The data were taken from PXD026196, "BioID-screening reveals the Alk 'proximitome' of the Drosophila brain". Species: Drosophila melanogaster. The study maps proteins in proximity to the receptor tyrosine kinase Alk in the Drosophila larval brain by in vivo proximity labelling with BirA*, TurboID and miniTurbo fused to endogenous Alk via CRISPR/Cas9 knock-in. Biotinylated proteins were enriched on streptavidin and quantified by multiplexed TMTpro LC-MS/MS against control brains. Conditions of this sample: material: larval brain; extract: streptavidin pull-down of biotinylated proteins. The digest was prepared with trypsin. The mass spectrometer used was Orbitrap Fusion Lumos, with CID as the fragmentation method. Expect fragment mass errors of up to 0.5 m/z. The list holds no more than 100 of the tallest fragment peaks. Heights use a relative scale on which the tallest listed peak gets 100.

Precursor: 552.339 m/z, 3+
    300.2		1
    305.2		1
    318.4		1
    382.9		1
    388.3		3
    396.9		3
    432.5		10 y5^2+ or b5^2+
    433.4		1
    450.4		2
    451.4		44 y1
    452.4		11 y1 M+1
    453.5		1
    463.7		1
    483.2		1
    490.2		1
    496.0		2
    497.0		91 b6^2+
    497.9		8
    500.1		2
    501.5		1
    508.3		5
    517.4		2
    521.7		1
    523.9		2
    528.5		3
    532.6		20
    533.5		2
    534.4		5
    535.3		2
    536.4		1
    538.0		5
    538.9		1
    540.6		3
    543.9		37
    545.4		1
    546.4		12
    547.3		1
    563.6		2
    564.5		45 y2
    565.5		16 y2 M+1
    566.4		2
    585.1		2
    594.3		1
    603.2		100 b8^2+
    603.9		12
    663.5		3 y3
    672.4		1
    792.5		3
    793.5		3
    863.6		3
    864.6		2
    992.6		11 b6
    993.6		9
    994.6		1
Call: (+304.21)-LNPYAEVLK(+304.21) - 0.99
Molecular formula: C65[13C]14H129N13[15N]4O20; Intensity explained: 65%; Cleavages seen: 3 of 8; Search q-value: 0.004; Source protein: Large ribosomal subunit protein uL4 (RpL4, P09180); Species: Drosophila melanogaster; Neutral mass: 1653.995 Da; Residues the ladder does not order: L1-E6